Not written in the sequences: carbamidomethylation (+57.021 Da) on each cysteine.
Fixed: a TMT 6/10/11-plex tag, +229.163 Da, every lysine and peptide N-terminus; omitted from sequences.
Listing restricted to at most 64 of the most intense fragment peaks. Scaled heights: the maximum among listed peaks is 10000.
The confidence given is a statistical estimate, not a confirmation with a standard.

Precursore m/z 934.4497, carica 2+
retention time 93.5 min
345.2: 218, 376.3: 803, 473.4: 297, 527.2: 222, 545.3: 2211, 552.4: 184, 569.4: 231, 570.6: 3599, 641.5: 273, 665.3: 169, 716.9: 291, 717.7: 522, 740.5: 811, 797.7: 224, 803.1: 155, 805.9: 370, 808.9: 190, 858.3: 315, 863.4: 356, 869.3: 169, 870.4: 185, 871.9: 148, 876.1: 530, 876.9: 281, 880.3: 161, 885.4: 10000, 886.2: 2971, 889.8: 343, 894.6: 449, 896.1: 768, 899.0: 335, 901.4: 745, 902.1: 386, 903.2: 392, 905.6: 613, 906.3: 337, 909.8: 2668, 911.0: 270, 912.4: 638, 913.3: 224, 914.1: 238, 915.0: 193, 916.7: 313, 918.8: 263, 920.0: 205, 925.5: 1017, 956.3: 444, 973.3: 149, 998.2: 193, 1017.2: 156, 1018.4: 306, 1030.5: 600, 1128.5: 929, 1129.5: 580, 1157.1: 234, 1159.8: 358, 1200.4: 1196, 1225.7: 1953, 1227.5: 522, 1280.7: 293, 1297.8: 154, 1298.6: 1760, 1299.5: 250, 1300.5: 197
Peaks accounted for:
| m/z | ion |
|---|---|
| 376.3 | y1 +K |
| 473.4 | y2 +P |
| 570.6 | y3 +P |
| 641.5 | y4 +A |
| 1225.7 | y10 |
| 345.2 | b1 +D |
| 956.3 | b6 |
| 1128.5 | b8 +GD |
| 1227.5 | b9 +V |
| 1298.6 | b10 +A |
| 894.6 | y7-H2O |
| 545.3 | b3-H3PO4 |
| 858.3 | b6-H3PO4 |
| 1030.5 | b8-H3PO4 |
| 1200.4 | b10-H3PO4 |
| 1297.8 | b11-H3PO4 |
| 740.5 | y5 or b4 |
| 885.4 | precursor-H3PO4++ |
| 925.5 | precursor-H2O++ |
| 1299.5 | b10 M+1 |
Best match: DMS[+79.9663]PSEGDVAPPK, probability 0.98
Mods: phosphorylation on S3; Precursor error: +0.4 ppm; Bond coverage: 8 of 12; Organism: Mus musculus; Observed mass: 1866.885 Da; Order not shown by the fragments: M2-S3, P4-E6, G7-D8

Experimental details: Sample source (organism): Mus musculus. The study asks how striatal RasGRP1 contributes to L-DOPA-induced dyskinesia in a 6-hydroxydopamine lesioned mouse model of Parkinson disease. Striatum from wild type and RasGRP1 knockout mice treated with L-DOPA was analysed by TMT-labelled phosphoproteomics, with both genotypes multiplexed in each plex. Conditions of this sample: material: striatum; treatment: L-DOPA; extract: phosphopeptide enrichment (Fe-NTA). The enzyme used for digestion was trypsin. The instrument in this experiment was Orbitrap Fusion; ions were fragmented by CID. Fragment tolerance: 0.5 m/z.